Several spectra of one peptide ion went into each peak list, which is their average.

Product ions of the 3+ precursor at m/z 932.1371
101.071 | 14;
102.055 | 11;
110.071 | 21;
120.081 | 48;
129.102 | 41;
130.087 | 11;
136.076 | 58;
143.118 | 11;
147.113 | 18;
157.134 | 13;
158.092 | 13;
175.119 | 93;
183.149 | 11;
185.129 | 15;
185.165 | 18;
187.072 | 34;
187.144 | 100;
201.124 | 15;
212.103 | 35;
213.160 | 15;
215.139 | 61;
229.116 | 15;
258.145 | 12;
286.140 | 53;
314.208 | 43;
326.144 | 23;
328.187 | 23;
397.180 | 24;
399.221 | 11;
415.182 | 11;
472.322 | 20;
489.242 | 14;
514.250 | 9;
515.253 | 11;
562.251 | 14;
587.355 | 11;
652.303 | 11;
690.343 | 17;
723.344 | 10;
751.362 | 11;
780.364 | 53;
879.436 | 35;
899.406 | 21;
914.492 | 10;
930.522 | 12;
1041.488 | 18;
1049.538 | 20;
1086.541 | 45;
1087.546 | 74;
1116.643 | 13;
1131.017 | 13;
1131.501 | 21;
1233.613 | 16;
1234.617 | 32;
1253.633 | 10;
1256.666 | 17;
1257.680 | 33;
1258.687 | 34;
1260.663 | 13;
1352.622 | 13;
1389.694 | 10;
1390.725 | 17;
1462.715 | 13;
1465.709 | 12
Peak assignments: 147.113 y1 +K, 489.242 y10^2+, 215.139 b2 +TL, 780.364 b7, 129.102 y1-18, 130.087 y1-17, 1389.694 y14-18, 1390.725 y14-17, 1253.633 y23-17^2+, 187.144 a2, 102.055 imm E, 110.071 imm H, 120.081 imm F, 136.076 imm Y
ID: TLGTAAC(hex)PPYHIAFVIGGTSAETNLK (confidence 0.60)

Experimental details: Sample source (organism): Escherichia coli. Fragmentation mode: HCD.